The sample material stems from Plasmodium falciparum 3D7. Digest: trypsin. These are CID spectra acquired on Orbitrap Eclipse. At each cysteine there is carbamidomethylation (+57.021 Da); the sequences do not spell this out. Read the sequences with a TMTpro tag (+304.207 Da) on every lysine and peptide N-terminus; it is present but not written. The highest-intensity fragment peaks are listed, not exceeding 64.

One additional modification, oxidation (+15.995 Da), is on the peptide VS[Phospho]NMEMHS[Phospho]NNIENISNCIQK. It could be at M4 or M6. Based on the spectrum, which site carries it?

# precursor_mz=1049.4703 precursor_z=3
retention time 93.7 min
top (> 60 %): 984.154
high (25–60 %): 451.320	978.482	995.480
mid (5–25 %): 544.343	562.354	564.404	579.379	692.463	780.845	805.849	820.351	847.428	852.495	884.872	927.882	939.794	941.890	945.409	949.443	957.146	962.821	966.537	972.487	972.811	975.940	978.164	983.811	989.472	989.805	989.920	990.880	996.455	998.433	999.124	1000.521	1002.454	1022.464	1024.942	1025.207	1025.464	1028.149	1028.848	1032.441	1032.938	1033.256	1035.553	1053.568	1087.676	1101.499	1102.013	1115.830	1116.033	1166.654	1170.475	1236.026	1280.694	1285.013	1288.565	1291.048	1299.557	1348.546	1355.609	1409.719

It is M6, and not M4, that fits b5 at 945.409 and y15++ at 1101.499. The modification lies on M6, hence VS[Phospho]NMEM[Oxidation]HS[Phospho]NNIENISNCIQK.

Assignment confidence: 98%
What each peak is: y1 at 451.320 | y8 at 1280.694 | y3 at 692.463 | b14-H3PO4++ at 998.433 | y2 at 579.379 | b13-H3PO4++ at 941.890 | y5 at 966.537 | b12-H3PO4++ at 884.872 | y6 at 1053.568 | y4 at 852.495 | b11-H3PO4++ at 820.351 | b19-H3PO4++ at 1299.557 | y7 at 1166.654 | b5-H3PO4 at 847.428 | b13++ at 990.880 | y6-H2O at 1035.553 | y2-NH3 at 562.354 | b19++ at 1348.546 | y15++ at 1101.499 | b5 at 945.409 | y18++ at 1288.565